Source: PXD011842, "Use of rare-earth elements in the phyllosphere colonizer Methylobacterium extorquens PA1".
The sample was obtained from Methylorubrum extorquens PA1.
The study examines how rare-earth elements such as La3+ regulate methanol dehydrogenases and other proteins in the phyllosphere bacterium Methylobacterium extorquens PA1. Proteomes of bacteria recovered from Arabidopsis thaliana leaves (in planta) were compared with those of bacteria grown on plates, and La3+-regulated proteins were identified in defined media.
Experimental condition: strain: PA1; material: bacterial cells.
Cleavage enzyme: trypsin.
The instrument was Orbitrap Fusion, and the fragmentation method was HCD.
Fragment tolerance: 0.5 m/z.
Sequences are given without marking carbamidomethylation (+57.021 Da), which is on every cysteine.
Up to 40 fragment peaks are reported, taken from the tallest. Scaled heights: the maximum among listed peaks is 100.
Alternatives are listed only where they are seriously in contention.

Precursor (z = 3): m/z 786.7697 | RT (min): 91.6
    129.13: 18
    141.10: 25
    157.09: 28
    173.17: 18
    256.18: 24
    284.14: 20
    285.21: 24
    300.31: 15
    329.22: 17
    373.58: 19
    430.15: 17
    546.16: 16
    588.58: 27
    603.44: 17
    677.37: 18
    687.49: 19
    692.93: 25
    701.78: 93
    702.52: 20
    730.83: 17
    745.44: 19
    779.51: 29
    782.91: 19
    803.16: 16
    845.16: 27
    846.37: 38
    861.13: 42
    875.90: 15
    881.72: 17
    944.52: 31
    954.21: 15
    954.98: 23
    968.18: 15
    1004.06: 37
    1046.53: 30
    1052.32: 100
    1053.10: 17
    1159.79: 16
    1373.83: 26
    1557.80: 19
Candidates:
  VGVPADVYAIDVLTTQIEQAKK | 90%
Molecular formula: C106H176N26O34 | Calculated monoisotopic mass: 2357.2842 Da | Error: +1.3 ppm | Matched intensity: 48% | Backbone bonds with an ion: 9 of 21 | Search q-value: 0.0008 | Protein match: CoA ester lyase (mclA, P71503) | Protein's organism: Methylorubrum extorquens | Order not shown by the fragments: V1-G2, P4-A5, D6-V7, A9-I10, D11-V12, T14-I17, E18-K22
Fragment ions:
    129.13: 18 (a2 or y1-18)
    141.10: 25 (?)
    157.09: 28 (b2)
    173.17: 18 (?)
    256.18: 24 (b3)
    284.14: 20 (?)
    285.21: 24 (?)
    300.31: 15 (?)
    329.22: 17 (y3-17)
    373.58: 19 (?)
    430.15: 17 (?)
    546.16: 16 (?)
    588.58: 27 (?)
    603.44: 17 (y5)
    677.37: 18 (?)
    687.49: 19 (y12^2)
    692.93: 25 (?)
    701.78: 93 (y19^3)
    702.52: 20 (?)
    730.83: 17 (?)
    745.44: 19 (?)
    779.51: 29 (y14^2)
    782.91: 19 (?)
    803.16: 16 (?)
    845.16: 27 (?)
    846.37: 38 (?)
    861.13: 42 (y15^2)
    875.90: 15 (?)
    881.72: 17 (?)
    944.52: 31 (?)
    954.21: 15 (?)
    954.98: 23 (?)
    968.18: 15 (y17^2)
    1004.06: 37 (?)
    1046.53: 30 (y9)
    1052.32: 100 (y19^2)
    1053.10: 17 (?)
    1159.79: 16 (y10)
    1373.83: 26 (y12)
    1557.80: 19 (y14)